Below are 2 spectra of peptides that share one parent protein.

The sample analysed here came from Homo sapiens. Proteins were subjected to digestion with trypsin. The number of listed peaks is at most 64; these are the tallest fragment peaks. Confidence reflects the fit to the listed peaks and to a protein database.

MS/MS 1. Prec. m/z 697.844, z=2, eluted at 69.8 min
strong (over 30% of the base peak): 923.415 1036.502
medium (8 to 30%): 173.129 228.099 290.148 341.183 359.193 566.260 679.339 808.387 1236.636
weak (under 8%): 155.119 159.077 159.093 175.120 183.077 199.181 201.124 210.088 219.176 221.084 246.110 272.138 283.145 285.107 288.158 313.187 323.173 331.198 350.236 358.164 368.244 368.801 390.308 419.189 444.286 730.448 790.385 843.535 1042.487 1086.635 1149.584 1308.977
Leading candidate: ASSIIDELFQ(+0.98)DR
Match probability: 0.99
Close rivals: nothing close
Explained peaks:
175.120	y1
290.148	y2
419.189	y3
566.260	y4
679.339	y5
808.387	y6
923.415	y7
1036.502	y8
1149.584	y9
159.077	b2
246.110	b3
359.193	b4
272.138	y2-H2O
790.385	y6-H2O
228.099	b3-H2O
341.183	b4-H2O
331.198	a4
173.129	internal SI-CO
201.124	internal SI
288.158	internal SSI
358.164	internal IDE

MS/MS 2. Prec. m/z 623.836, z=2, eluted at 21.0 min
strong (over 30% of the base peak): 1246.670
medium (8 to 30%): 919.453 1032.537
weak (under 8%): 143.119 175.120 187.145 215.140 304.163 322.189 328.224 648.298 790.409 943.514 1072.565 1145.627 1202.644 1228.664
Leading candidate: TLIEK(+14.02)TNEER
Match probability: 0.90
Close rivals: nothing close
Explained peaks:
175.120	y1
304.163	y2
648.298	y5
790.409	y6
919.453	y7
1032.537	y8
1145.627	y9
215.140	b2
328.224	b3
943.514	b8
1072.565	b9
187.145	a2
1246.670	precursor

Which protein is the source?
Clusterin (CLU, P10909).

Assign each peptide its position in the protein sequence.
TLIEKTNEER (58-67), ASSIIDELFQDR (183-194).

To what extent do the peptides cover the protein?
The covered part amounts to 22 of 449 residues (5%).